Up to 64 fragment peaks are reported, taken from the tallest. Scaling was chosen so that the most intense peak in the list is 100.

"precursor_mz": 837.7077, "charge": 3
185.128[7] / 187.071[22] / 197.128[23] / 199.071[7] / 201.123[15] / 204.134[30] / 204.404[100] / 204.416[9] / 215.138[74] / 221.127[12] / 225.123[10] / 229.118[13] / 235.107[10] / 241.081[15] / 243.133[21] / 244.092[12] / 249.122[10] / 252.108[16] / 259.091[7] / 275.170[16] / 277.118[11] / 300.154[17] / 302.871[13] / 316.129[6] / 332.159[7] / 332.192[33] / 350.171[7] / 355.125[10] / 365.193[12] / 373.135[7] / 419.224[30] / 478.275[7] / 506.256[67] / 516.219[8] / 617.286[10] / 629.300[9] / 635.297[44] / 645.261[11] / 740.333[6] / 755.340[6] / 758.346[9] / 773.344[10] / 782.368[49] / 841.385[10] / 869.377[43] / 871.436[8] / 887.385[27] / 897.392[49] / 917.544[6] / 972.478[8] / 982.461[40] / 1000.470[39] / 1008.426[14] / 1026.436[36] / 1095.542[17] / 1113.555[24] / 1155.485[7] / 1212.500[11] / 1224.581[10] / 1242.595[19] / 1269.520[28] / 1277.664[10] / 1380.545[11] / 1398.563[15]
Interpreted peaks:
m/z 187.071: int EG
m/z 204.134: y2+
m/z 215.138: a2+
m/z 225.123: b2-H2O+
m/z 241.081: int Q[Deamidated]E-H2O
m/z 243.133: b2+
m/z 244.092: int EGG
m/z 249.122: int FE-CO
m/z 252.108: int HN
m/z 259.091: int Q[Deamidated]E
m/z 275.170: y3+
m/z 277.118: int FE
m/z 300.154: int LEG
m/z 332.192: y4+
m/z 365.193: int HNL
m/z 373.135: int EGGQ[Deamidated]
m/z 419.224: y5+
m/z 478.275: int HNLL
m/z 506.256: y6+
m/z 516.219: int TYHN
m/z 617.286: y7-H2O+
m/z 635.297: y7+
m/z 755.340: b6-H2O+
m/z 773.344: b6+
m/z 782.368: y8+
m/z 869.377: b7-H2O+
m/z 887.385: b7+
m/z 897.392: y9+
m/z 972.478: a8+
m/z 982.461: b8-H2O+
m/z 1000.470: b8+
m/z 1008.426: y10-H2O+
m/z 1026.436: y10+
m/z 1095.542: b9-H2O+
m/z 1113.555: b9+
m/z 1155.485: y11+
m/z 1212.500: y12+
m/z 1224.581: b10-H2O+
m/z 1242.595: b10+
m/z 1269.520: y13+
m/z 1380.545: y14-H2O+
m/z 1398.563: y14+
Proposed peptide: EIETYHNLLEGGQ[Deamidated]EDFESSGAGK (98%)
Modifications: deamidation on Q13; Elemental formula: C107H159N27O43; Calculated mass: 2510.1085 Da; Error: -2.9 ppm; Intensity explained: 75%; Bond coverage: 17 of 22; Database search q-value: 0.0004; Protein match: Keratin, type I cytoskeletal 9 (KRT9, P35527); Protein's organism: Homo sapiens; Residues whose order the peaks leave open: E1-I2, E3-H6, G22-K23

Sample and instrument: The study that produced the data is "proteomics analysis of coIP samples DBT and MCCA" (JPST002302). The sample comes from Mus musculus. The sample: genotype: wild type; treatment: IgG control pull-down. The peptides result from digestion with trypsin. Fragmentation: HCD; instrument: Q Exactive.